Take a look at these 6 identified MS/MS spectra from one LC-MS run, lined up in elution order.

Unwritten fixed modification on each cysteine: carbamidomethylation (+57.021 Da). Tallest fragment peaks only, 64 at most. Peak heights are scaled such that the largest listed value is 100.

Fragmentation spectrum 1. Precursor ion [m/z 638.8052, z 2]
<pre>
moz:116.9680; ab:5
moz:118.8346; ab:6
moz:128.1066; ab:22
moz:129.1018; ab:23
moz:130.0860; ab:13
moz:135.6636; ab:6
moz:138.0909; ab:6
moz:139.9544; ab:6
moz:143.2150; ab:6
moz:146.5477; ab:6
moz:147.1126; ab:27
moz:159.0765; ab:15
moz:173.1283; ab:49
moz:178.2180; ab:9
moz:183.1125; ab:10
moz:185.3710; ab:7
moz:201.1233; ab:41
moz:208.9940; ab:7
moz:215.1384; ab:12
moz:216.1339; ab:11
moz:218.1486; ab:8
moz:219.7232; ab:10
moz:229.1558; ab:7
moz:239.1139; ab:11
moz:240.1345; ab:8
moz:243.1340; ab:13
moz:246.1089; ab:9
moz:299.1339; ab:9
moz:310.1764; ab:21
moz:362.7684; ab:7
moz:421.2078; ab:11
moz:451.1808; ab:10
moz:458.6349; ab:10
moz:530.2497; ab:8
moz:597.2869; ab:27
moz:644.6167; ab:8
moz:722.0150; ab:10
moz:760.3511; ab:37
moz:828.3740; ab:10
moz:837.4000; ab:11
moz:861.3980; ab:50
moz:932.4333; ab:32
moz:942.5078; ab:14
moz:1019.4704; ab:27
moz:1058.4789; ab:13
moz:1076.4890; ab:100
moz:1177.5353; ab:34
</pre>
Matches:
#1 VTGSATYSAEYK 0.99
PTMs: none; Organism: Flavobacterium johnsoniae
Explained peaks:
<pre>
moz:116.9680; ab:5; ann:unknown
moz:118.8346; ab:6; ann:unknown
moz:128.1066; ab:22; ann:unknown
moz:129.1018; ab:23; ann:y1-H2O
moz:130.0860; ab:13; ann:y1-NH3
moz:135.6636; ab:6; ann:unknown
moz:138.0909; ab:6; ann:unknown
moz:139.9544; ab:6; ann:unknown
moz:143.2150; ab:6; ann:unknown
moz:146.5477; ab:6; ann:unknown
moz:147.1126; ab:27; ann:y1
moz:159.0765; ab:15; ann:internal-TG
moz:173.1283; ab:49; ann:a2
moz:178.2180; ab:9; ann:unknown
moz:183.1125; ab:10; ann:b2-H2O
moz:185.3710; ab:7; ann:unknown
moz:201.1233; ab:41; ann:b2
moz:208.9940; ab:7; ann:unknown
moz:215.1384; ab:12; ann:unknown
moz:216.1339; ab:11; ann:unknown
moz:218.1486; ab:8; ann:unknown
moz:219.7232; ab:10; ann:unknown
moz:229.1558; ab:7; ann:unknown
moz:239.1139; ab:11; ann:unknown
moz:240.1345; ab:8; ann:b3-H2O
moz:243.1340; ab:13; ann:unknown
moz:246.1089; ab:9; ann:internal-TGS
moz:299.1339; ab:9; ann:unknown
moz:310.1764; ab:21; ann:y2
moz:362.7684; ab:7; ann:unknown
moz:421.2078; ab:11; ann:y3-H2O
moz:451.1808; ab:10; ann:internal-YSAE
moz:458.6349; ab:10; ann:unknown
moz:530.2497; ab:8; ann:unknown
moz:597.2869; ab:27; ann:y5
moz:644.6167; ab:8; ann:unknown
moz:722.0150; ab:10; ann:unknown
moz:760.3511; ab:37; ann:y6
moz:828.3740; ab:10; ann:unknown
moz:837.4000; ab:11; ann:unknown
moz:861.3980; ab:50; ann:y7
moz:932.4333; ab:32; ann:y8
moz:942.5078; ab:14; ann:unknown
moz:1019.4704; ab:27; ann:y9
moz:1058.4789; ab:13; ann:y10-H2O
moz:1076.4890; ab:100; ann:y10
moz:1177.5353; ab:34; ann:y11
</pre>

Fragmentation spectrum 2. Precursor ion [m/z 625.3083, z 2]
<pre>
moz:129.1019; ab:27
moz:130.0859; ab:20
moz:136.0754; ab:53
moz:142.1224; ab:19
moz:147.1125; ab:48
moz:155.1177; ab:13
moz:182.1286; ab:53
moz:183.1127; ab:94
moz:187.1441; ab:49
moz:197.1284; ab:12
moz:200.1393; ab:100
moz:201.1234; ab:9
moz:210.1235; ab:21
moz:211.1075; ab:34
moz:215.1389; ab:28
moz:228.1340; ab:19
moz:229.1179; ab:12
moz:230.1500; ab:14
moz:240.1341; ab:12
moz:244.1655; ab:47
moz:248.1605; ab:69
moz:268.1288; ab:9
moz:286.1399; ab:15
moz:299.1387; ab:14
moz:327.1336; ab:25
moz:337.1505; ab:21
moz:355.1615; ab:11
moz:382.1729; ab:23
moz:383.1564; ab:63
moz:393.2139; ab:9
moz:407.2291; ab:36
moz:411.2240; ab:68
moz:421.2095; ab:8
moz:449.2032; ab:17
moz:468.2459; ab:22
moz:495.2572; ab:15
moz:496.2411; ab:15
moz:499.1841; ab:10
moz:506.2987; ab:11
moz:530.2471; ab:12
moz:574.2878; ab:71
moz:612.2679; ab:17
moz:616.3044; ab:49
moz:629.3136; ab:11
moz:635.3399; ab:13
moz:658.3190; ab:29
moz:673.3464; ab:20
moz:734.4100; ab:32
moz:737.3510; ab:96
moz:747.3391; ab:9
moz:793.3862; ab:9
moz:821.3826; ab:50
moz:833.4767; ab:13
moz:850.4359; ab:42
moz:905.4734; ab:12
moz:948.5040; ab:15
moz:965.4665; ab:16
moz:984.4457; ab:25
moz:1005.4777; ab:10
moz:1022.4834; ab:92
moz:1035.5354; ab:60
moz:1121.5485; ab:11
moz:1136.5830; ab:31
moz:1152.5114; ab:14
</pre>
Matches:
#1 QVGDIYYYTK 0.99
PTMs: none; Organism: Flavobacterium johnsoniae
Explained peaks:
<pre>
moz:129.1019; ab:27; ann:y1-H2O
moz:130.0859; ab:20; ann:y1-NH3
moz:136.0754; ab:53; ann:imm. Y
moz:142.1224; ab:19; ann:unknown
moz:147.1125; ab:48; ann:y1
moz:155.1177; ab:13; ann:unknown
moz:182.1286; ab:53; ann:unknown
moz:183.1127; ab:94; ann:unknown
moz:187.1441; ab:49; ann:unknown
moz:197.1284; ab:12; ann:unknown
moz:200.1393; ab:100; ann:a2
moz:201.1234; ab:9; ann:internal-DI-CO
moz:210.1235; ab:21; ann:b2-H2O
moz:211.1075; ab:34; ann:b2-NH3
moz:215.1389; ab:28; ann:unknown
moz:228.1340; ab:19; ann:b2
moz:229.1179; ab:12; ann:internal-DI
moz:230.1500; ab:14; ann:y2-H2O
moz:240.1341; ab:12; ann:unknown
moz:244.1655; ab:47; ann:unknown
moz:248.1605; ab:69; ann:y2
moz:268.1288; ab:9; ann:b3-NH3
moz:286.1399; ab:15; ann:internal-GDI
moz:299.1387; ab:14; ann:internal-YY-CO
moz:327.1336; ab:25; ann:internal-YY
moz:337.1505; ab:21; ann:unknown
moz:355.1615; ab:11; ann:unknown
moz:382.1729; ab:23; ann:b4-H2O
moz:383.1564; ab:63; ann:b4-NH3
moz:393.2139; ab:9; ann:y3-H2O
moz:407.2291; ab:36; ann:unknown
moz:411.2240; ab:68; ann:y3
moz:421.2095; ab:8; ann:unknown
moz:449.2032; ab:17; ann:internal-GDIY
moz:468.2459; ab:22; ann:unknown
moz:495.2572; ab:15; ann:b5-H2O
moz:496.2411; ab:15; ann:b5-NH3
moz:499.1841; ab:10; ann:unknown
moz:506.2987; ab:11; ann:unknown
moz:530.2471; ab:12; ann:unknown
moz:574.2878; ab:71; ann:y4
moz:612.2679; ab:17; ann:unknown
moz:616.3044; ab:49; ann:p-H2O^2
moz:629.3136; ab:11; ann:unknown
moz:635.3399; ab:13; ann:unknown
moz:658.3190; ab:29; ann:b6-H2O
moz:673.3464; ab:20; ann:unknown
moz:734.4100; ab:32; ann:unknown
moz:737.3510; ab:96; ann:y5
moz:747.3391; ab:9; ann:unknown
moz:793.3862; ab:9; ann:unknown
moz:821.3826; ab:50; ann:b7-H2O
moz:833.4767; ab:13; ann:unknown
moz:850.4359; ab:42; ann:y6
moz:905.4734; ab:12; ann:unknown
moz:948.5040; ab:15; ann:unknown
moz:965.4665; ab:16; ann:y7
moz:984.4457; ab:25; ann:b8-H2O
moz:1005.4777; ab:10; ann:unknown
moz:1022.4834; ab:92; ann:y8
moz:1035.5354; ab:60; ann:unknown
moz:1121.5485; ab:11; ann:y9
moz:1136.5830; ab:31; ann:unknown
moz:1152.5114; ab:14; ann:unknown
</pre>
Another precursor seems to contribute: ITSDVVEVYPK [z=2] - 215.1389 b2, 244.1655 y2, 407.2291 y3, 506.2987 y4, 635.3399 y5, 734.4100 y6, 833.4767 y7, 948.5040 y8, 1035.5354 y9, 1136.5830 y10

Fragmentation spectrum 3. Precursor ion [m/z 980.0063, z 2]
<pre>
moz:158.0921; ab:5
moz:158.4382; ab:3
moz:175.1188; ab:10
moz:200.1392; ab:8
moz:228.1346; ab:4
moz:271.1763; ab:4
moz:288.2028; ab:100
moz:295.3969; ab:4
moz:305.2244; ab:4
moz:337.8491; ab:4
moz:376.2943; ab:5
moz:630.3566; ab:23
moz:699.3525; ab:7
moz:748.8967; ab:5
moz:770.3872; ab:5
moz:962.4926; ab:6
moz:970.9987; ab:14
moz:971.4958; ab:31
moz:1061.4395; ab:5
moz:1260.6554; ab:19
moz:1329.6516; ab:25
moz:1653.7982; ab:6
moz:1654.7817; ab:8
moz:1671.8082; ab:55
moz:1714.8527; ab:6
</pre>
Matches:
#1 QVSGGGGRPSFAIDNLDIR 0.90
PTMs: none; Organism: Flavobacterium johnsoniae
Explained peaks:
<pre>
moz:158.0921; ab:5; ann:y1-NH3
moz:158.4382; ab:3; ann:unknown
moz:175.1188; ab:10; ann:y1
moz:200.1392; ab:8; ann:a2
moz:228.1346; ab:4; ann:b2
moz:271.1763; ab:4; ann:y2-NH3
moz:288.2028; ab:100; ann:y2
moz:295.3969; ab:4; ann:unknown
moz:305.2244; ab:4; ann:unknown
moz:337.8491; ab:4; ann:unknown
moz:376.2943; ab:5; ann:unknown
moz:630.3566; ab:23; ann:y5
moz:699.3525; ab:7; ann:b8
moz:748.8967; ab:5; ann:unknown
moz:770.3872; ab:5; ann:b16-NH3^2
moz:962.4926; ab:6; ann:unknown
moz:970.9987; ab:14; ann:p-H2O^2
moz:971.4958; ab:31; ann:p-NH3^2
moz:1061.4395; ab:5; ann:unknown
moz:1260.6554; ab:19; ann:y11
moz:1329.6516; ab:25; ann:b14
moz:1653.7982; ab:6; ann:b17-H2O
moz:1654.7817; ab:8; ann:b17-NH3
moz:1671.8082; ab:55; ann:b17
moz:1714.8527; ab:6; ann:y17-NH3
</pre>

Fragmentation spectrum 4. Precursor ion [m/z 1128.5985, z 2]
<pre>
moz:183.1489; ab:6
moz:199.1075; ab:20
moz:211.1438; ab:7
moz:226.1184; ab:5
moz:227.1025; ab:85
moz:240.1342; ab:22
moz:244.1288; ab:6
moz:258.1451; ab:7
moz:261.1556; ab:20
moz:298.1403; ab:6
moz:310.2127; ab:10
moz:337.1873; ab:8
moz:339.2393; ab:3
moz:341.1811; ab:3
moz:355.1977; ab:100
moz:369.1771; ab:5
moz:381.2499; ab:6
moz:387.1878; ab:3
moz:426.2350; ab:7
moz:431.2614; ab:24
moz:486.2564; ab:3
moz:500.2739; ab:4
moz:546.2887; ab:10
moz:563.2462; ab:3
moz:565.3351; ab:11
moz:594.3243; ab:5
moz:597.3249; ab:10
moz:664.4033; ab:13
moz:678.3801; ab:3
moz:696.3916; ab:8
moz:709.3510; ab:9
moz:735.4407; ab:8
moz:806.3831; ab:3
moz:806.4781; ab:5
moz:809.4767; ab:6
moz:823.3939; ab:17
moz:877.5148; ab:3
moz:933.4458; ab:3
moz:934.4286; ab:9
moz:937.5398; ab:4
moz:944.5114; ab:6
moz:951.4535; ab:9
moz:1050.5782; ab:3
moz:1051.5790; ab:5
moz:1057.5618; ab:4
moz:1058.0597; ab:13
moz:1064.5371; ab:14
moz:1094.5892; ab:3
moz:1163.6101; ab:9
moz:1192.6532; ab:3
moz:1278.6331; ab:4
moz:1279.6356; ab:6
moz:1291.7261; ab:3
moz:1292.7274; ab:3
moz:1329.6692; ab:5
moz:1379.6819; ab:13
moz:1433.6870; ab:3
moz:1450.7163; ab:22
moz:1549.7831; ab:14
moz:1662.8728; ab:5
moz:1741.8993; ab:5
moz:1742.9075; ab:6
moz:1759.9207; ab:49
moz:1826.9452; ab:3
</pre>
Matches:
#1 AAPEKPIVATDVLQNYDGINK 0.99
PTMs: none; Organism: Flavobacterium johnsoniae
Explained peaks:
<pre>
moz:183.1489; ab:6; ann:internal-PI-CO
moz:199.1075; ab:20; ann:internal-PE-CO
moz:211.1438; ab:7; ann:internal-PI
moz:226.1184; ab:5; ann:unknown
moz:227.1025; ab:85; ann:internal-PE
moz:240.1342; ab:22; ann:b3
moz:244.1288; ab:6; ann:y2-NH3
moz:258.1451; ab:7; ann:internal-EK
moz:261.1556; ab:20; ann:y2
moz:298.1403; ab:6; ann:internal-APE
moz:310.2127; ab:10; ann:internal-PIV
moz:337.1873; ab:8; ann:internal-PEK-H2O
moz:339.2393; ab:3; ann:internal-KPI
moz:341.1811; ab:3; ann:a4
moz:355.1977; ab:100; ann:internal-PEK
moz:369.1771; ab:5; ann:b4
moz:381.2499; ab:6; ann:internal-PIVA
moz:387.1878; ab:3; ann:internal-VATD
moz:426.2350; ab:7; ann:internal-APEK
moz:431.2614; ab:24; ann:y4
moz:486.2564; ab:3; ann:unknown
moz:500.2739; ab:4; ann:unknown
moz:546.2887; ab:10; ann:y5
moz:563.2462; ab:3; ann:unknown
moz:565.3351; ab:11; ann:internal-PEKPI
moz:594.3243; ab:5; ann:b6
moz:597.3249; ab:10; ann:internal-PIVATD
moz:664.4033; ab:13; ann:internal-PEKPIV
moz:678.3801; ab:3; ann:unknown
moz:696.3916; ab:8; ann:unknown
moz:709.3510; ab:9; ann:y6
moz:735.4407; ab:8; ann:unknown
moz:806.3831; ab:3; ann:unknown
moz:806.4781; ab:5; ann:b8
moz:809.4767; ab:6; ann:unknown
moz:823.3939; ab:17; ann:y7
moz:877.5148; ab:3; ann:b9
moz:933.4458; ab:3; ann:y8-H2O
moz:934.4286; ab:9; ann:y8-NH3
moz:937.5398; ab:4; ann:unknown
moz:944.5114; ab:6; ann:y17^2
moz:951.4535; ab:9; ann:y8
moz:1050.5782; ab:3; ann:unknown
moz:1051.5790; ab:5; ann:unknown
moz:1057.5618; ab:4; ann:y19^2
moz:1058.0597; ab:13; ann:unknown
moz:1064.5371; ab:14; ann:y9
moz:1094.5892; ab:3; ann:unknown
moz:1163.6101; ab:9; ann:y10
moz:1192.6532; ab:3; ann:b12
moz:1278.6331; ab:4; ann:y11
moz:1279.6356; ab:6; ann:y11 M+1
moz:1291.7261; ab:3; ann:unknown
moz:1292.7274; ab:3; ann:unknown
moz:1329.6692; ab:5; ann:unknown
moz:1379.6819; ab:13; ann:y12
moz:1433.6870; ab:3; ann:y13-NH3
moz:1450.7163; ab:22; ann:y13
moz:1549.7831; ab:14; ann:y14
moz:1662.8728; ab:5; ann:y15
moz:1741.8993; ab:5; ann:y16-H2O
moz:1742.9075; ab:6; ann:y16-NH3
moz:1759.9207; ab:49; ann:y16
moz:1826.9452; ab:3; ann:unknown
</pre>

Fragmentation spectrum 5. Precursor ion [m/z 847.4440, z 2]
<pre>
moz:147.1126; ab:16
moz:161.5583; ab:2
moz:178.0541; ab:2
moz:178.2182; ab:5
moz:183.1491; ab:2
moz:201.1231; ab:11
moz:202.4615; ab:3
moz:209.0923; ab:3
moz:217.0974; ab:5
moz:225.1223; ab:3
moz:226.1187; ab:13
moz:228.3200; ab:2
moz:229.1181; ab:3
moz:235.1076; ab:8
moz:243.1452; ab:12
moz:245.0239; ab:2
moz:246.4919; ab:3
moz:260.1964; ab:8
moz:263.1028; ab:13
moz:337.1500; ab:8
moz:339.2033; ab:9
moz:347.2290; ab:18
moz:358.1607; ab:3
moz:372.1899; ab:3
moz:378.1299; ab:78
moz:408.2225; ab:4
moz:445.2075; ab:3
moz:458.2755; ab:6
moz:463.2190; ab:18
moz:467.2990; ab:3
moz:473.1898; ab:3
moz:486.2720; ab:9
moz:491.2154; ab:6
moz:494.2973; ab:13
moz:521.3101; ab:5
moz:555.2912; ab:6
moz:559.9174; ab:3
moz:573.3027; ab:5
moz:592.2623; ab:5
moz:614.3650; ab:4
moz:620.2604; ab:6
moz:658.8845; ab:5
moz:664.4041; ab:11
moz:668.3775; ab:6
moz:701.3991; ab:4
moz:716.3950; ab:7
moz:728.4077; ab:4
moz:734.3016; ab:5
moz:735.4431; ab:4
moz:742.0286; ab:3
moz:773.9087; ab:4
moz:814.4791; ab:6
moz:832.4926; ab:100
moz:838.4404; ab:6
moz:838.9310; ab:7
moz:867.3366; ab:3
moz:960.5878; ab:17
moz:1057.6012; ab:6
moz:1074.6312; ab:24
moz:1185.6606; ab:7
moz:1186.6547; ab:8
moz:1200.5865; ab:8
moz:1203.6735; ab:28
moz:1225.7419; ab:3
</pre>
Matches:
#1 FDDIENKPAGLFSIK 0.99
PTMs: none; Organism: Flavobacterium johnsoniae
Explained peaks:
<pre>
moz:147.1126; ab:16; ann:y1
moz:161.5583; ab:2; ann:unknown
moz:178.0541; ab:2; ann:unknown
moz:178.2182; ab:5; ann:unknown
moz:183.1491; ab:2; ann:unknown
moz:201.1231; ab:11; ann:internal-SI
moz:202.4615; ab:3; ann:unknown
moz:209.0923; ab:3; ann:unknown
moz:217.0974; ab:5; ann:unknown
moz:225.1223; ab:3; ann:unknown
moz:226.1187; ab:13; ann:internal-PAG
moz:228.3200; ab:2; ann:unknown
moz:229.1181; ab:3; ann:internal-DI
moz:235.1076; ab:8; ann:a2
moz:243.1452; ab:12; ann:internal-NK
moz:245.0239; ab:2; ann:unknown
moz:246.4919; ab:3; ann:unknown
moz:260.1964; ab:8; ann:y2
moz:263.1028; ab:13; ann:b2
moz:337.1500; ab:8; ann:unknown
moz:339.2033; ab:9; ann:internal-PAGL
moz:347.2290; ab:18; ann:y3
moz:358.1607; ab:3; ann:internal-DIE
moz:372.1899; ab:3; ann:internal-ENK
moz:378.1299; ab:78; ann:b3
moz:408.2225; ab:4; ann:unknown
moz:445.2075; ab:3; ann:unknown
moz:458.2755; ab:6; ann:unknown
moz:463.2190; ab:18; ann:a4
moz:467.2990; ab:3; ann:unknown
moz:473.1898; ab:3; ann:internal-DDIE
moz:486.2720; ab:9; ann:internal-PAGLF
moz:491.2154; ab:6; ann:b4
moz:494.2973; ab:13; ann:y4
moz:521.3101; ab:5; ann:unknown
moz:555.2912; ab:6; ann:unknown
moz:559.9174; ab:3; ann:unknown
moz:573.3027; ab:5; ann:internal-PAGLFS
moz:592.2623; ab:5; ann:a5
moz:614.3650; ab:4; ann:unknown
moz:620.2604; ab:6; ann:b5
moz:658.8845; ab:5; ann:y12^2
moz:664.4041; ab:11; ann:y6
moz:668.3775; ab:6; ann:unknown
moz:701.3991; ab:4; ann:unknown
moz:716.3950; ab:7; ann:y13^2
moz:728.4077; ab:4; ann:unknown
moz:734.3016; ab:5; ann:b6
moz:735.4431; ab:4; ann:y7
moz:742.0286; ab:3; ann:unknown
moz:773.9087; ab:4; ann:y14^2
moz:814.4791; ab:6; ann:y8-H2O
moz:832.4926; ab:100; ann:y8
moz:838.4404; ab:6; ann:p-H2O^2
moz:838.9310; ab:7; ann:p-NH3^2
moz:867.3366; ab:3; ann:unknown
moz:960.5878; ab:17; ann:y9
moz:1057.6012; ab:6; ann:y10-NH3
moz:1074.6312; ab:24; ann:y10
moz:1185.6606; ab:7; ann:y11-H2O
moz:1186.6547; ab:8; ann:y11-NH3
moz:1200.5865; ab:8; ann:b11
moz:1203.6735; ab:28; ann:y11
moz:1225.7419; ab:3; ann:unknown
</pre>

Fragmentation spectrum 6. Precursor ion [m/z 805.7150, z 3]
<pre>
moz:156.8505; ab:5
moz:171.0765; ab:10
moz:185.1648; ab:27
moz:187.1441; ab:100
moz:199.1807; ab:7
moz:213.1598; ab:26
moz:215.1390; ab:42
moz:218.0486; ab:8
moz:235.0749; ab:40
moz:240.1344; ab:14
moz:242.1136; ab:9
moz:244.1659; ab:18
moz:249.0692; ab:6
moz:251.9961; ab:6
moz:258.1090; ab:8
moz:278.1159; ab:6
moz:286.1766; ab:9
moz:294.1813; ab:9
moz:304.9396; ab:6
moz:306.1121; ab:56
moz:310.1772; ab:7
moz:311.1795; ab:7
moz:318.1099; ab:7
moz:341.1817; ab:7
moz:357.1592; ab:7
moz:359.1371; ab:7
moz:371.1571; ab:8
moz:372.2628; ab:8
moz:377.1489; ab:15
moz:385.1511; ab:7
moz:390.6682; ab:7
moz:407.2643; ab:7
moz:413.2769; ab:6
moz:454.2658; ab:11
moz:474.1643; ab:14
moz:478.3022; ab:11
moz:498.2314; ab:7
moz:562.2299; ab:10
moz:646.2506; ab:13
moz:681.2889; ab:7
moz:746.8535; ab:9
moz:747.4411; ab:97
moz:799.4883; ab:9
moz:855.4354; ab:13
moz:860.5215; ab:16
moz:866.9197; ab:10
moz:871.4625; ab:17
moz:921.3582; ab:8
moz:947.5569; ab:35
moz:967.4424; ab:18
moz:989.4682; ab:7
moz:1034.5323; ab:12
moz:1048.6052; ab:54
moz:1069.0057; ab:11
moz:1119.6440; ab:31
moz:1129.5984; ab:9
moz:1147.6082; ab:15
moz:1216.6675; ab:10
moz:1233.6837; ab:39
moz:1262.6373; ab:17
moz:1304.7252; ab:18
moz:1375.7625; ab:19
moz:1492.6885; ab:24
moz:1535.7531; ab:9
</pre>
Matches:
#1 TLAADFNM[Oxidation]SWDLYNQEQKPK 0.90
PTMs: oxidation on M8; Organism: Flavobacterium johnsoniae
Explained peaks:
<pre>
moz:156.8505; ab:5; ann:unknown
moz:171.0765; ab:10; ann:unknown
moz:185.1648; ab:27; ann:unknown
moz:187.1441; ab:100; ann:a2
moz:199.1807; ab:7; ann:unknown
moz:213.1598; ab:26; ann:unknown
moz:215.1390; ab:42; ann:b2
moz:218.0486; ab:8; ann:unknown
moz:235.0749; ab:40; ann:unknown
moz:240.1344; ab:14; ann:unknown
moz:242.1136; ab:9; ann:unknown
moz:244.1659; ab:18; ann:y2
moz:249.0692; ab:6; ann:unknown
moz:251.9961; ab:6; ann:unknown
moz:258.1090; ab:8; ann:internal-AAD
moz:278.1159; ab:6; ann:unknown
moz:286.1766; ab:9; ann:b3
moz:294.1813; ab:9; ann:unknown
moz:304.9396; ab:6; ann:unknown
moz:306.1121; ab:56; ann:unknown
moz:310.1772; ab:7; ann:unknown
moz:311.1795; ab:7; ann:unknown
moz:318.1099; ab:7; ann:unknown
moz:341.1817; ab:7; ann:unknown
moz:357.1592; ab:7; ann:unknown
moz:359.1371; ab:7; ann:unknown
moz:371.1571; ab:8; ann:unknown
moz:372.2628; ab:8; ann:y3
moz:377.1489; ab:15; ann:internal-DFN
moz:385.1511; ab:7; ann:unknown
moz:390.6682; ab:7; ann:unknown
moz:407.2643; ab:7; ann:unknown
moz:413.2769; ab:6; ann:unknown
moz:454.2658; ab:11; ann:unknown
moz:474.1643; ab:14; ann:unknown
moz:478.3022; ab:11; ann:unknown
moz:498.2314; ab:7; ann:unknown
moz:562.2299; ab:10; ann:unknown
moz:646.2506; ab:13; ann:unknown
moz:681.2889; ab:7; ann:unknown
moz:746.8535; ab:9; ann:unknown
moz:747.4411; ab:97; ann:unknown
moz:799.4883; ab:9; ann:unknown
moz:855.4354; ab:13; ann:unknown
moz:860.5215; ab:16; ann:unknown
moz:866.9197; ab:10; ann:unknown
moz:871.4625; ab:17; ann:y7
moz:921.3582; ab:8; ann:unknown
moz:947.5569; ab:35; ann:unknown
moz:967.4424; ab:18; ann:unknown
moz:989.4682; ab:7; ann:unknown
moz:1034.5323; ab:12; ann:y8
moz:1048.6052; ab:54; ann:unknown
moz:1069.0057; ab:11; ann:unknown
moz:1119.6440; ab:31; ann:unknown
moz:1129.5984; ab:9; ann:y9-H2O
moz:1147.6082; ab:15; ann:y9
moz:1216.6675; ab:10; ann:unknown
moz:1233.6837; ab:39; ann:unknown
moz:1262.6373; ab:17; ann:y10
moz:1304.7252; ab:18; ann:unknown
moz:1375.7625; ab:19; ann:unknown
moz:1492.6885; ab:24; ann:unknown
moz:1535.7531; ab:9; ann:y12
</pre>

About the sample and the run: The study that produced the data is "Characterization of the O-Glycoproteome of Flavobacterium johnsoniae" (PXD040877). The sample was prepared from Flavobacterium johnsoniae UW101. Sample details: strain: UW101; extract: SDS-PAGE gel bands, trypsin digest. For digestion, trypsin was used. The data come from Orbitrap Fusion Lumos.